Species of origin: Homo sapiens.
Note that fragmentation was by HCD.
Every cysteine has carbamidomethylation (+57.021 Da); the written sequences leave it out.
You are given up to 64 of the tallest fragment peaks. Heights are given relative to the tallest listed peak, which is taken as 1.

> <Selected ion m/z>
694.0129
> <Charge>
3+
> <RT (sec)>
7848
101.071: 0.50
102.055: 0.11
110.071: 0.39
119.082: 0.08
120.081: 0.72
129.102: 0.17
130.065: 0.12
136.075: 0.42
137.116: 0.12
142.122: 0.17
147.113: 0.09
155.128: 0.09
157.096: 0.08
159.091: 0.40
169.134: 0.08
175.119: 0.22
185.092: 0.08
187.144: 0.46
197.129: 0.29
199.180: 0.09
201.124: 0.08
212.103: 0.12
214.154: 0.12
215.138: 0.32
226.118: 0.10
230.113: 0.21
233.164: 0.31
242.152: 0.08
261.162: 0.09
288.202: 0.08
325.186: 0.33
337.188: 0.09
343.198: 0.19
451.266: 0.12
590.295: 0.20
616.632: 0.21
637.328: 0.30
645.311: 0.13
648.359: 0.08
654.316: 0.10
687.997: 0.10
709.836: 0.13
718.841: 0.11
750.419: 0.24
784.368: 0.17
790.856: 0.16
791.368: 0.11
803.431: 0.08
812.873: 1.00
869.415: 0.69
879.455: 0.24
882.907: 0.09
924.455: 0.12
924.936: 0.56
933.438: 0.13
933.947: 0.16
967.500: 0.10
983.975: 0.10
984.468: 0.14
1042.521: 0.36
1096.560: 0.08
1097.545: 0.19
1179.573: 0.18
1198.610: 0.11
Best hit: LTQLGMEQHYELGEYIR, probability 0.99
Modifications: none
Precursor mass error: +3.5 ppm
From protein: Prostatic acid phosphatase (ACP3, P15309)
Protein's organism: Homo sapiens
Observed mass: 2079.017 Da
Labelled peaks: 101.07: imm. Q, 102.06: imm. E, 110.07: imm. H, 136.08: imm. Y, 175.12: y1, 187.14: a2, 197.13: b2-H2O, 212.10: int. TQ-H2O, 214.15: int. QL-CO, 215.14: b2, 230.11: int. TQ, 242.15: int. QL, 288.20: y2, 325.19: b3-H2O, 343.20: b3, 451.27: y3, 590.30: y9++, 637.33: y5, 645.31: y10-H2O++, 654.32: y10++, 688.00: precursor-H2O+++, 709.84: y11-H2O++, 718.84: y11++, 750.42: y6, 784.37: y12++, 812.87: y13++, 869.42: y14++, 879.46: y7, 924.94: y15-NH3++, 933.44: y15++, 933.95: y15++ iso1, 983.98: y16++, 1042.52: y8, 1179.57: y9